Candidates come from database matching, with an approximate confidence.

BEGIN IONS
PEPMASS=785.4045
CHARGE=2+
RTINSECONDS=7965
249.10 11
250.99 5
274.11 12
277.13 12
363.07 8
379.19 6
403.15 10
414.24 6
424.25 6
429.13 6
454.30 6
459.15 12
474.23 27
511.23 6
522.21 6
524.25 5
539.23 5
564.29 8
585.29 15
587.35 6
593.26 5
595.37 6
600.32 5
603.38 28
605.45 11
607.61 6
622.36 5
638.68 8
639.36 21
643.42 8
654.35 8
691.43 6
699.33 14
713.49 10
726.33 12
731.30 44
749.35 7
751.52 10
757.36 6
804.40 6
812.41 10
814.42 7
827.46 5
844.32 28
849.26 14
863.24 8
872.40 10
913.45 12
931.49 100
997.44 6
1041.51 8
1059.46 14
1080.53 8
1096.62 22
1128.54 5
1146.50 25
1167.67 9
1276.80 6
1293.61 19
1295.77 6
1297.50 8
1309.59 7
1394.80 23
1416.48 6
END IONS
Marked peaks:
249.10: a2
274.11: y2
277.13: b2
403.15: y3
424.25: b3
474.23: y4
511.23: b4
585.29: y5-H2O
603.38: y5
622.36: b5-NH3
639.36: b5
726.33: b6
731.30: y6
827.46: y7-NH3
844.32: y7
913.45: y8-H2O
931.49: y8
1041.51: y9-H2O
1059.46: y9
1096.62: b9
1128.54: y10-H2O
1146.50: y10
1167.67: b10
1293.61: y11
Ranking:
1) YIFSQSLQEAEVR (99%)
Modified residues: none; Molecular formula: C70H108N18O23; Precursor error: +7.0 ppm; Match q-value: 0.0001; Order not shown by the fragments: Y1-I2, V12-R13

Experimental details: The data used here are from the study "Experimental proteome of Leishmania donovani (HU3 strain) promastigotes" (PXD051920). The sample under study is from Leishmania donovani. The sample: strain: HU3; material: promastigote cells; time: mid-logarithmic growth phase; medium: RPMI with 10% fetal bovine serum and hemin. The digesting enzyme was trypsin. The instrument was LTQ Orbitrap Velos. Low-resolution MS/MS; allow 0.5 m/z on fragment masses.